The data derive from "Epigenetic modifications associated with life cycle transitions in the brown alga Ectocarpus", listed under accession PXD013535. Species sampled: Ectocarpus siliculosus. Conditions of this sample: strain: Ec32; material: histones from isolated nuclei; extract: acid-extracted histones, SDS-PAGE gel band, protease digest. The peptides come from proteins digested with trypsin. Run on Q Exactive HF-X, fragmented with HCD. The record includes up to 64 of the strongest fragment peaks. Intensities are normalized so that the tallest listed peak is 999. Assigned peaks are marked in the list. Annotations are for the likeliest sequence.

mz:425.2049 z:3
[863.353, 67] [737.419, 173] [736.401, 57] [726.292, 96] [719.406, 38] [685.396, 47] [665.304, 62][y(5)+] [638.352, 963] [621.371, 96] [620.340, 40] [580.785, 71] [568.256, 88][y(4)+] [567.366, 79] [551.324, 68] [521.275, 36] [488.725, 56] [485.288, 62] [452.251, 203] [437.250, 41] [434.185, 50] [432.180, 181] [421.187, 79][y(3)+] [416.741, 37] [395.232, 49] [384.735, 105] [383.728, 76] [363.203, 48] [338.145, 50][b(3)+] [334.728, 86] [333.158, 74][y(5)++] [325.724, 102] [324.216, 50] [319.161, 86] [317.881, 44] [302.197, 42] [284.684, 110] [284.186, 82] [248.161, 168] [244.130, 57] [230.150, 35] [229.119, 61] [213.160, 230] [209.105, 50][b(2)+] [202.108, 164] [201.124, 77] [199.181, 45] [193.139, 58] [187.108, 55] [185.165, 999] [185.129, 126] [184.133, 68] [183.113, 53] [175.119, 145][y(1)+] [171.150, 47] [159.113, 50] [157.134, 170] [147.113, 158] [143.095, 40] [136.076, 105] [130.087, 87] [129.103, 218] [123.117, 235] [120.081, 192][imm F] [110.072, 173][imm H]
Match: AHEISAPFMDR
Conf.: 0.90
Mods: none
Elemental formula: C55H84N16O17S
Monoisotopic mass: 1272.5921 Da
Precursor mass error: +0.6 ppm
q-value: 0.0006
Observed mass: 1272.593 Da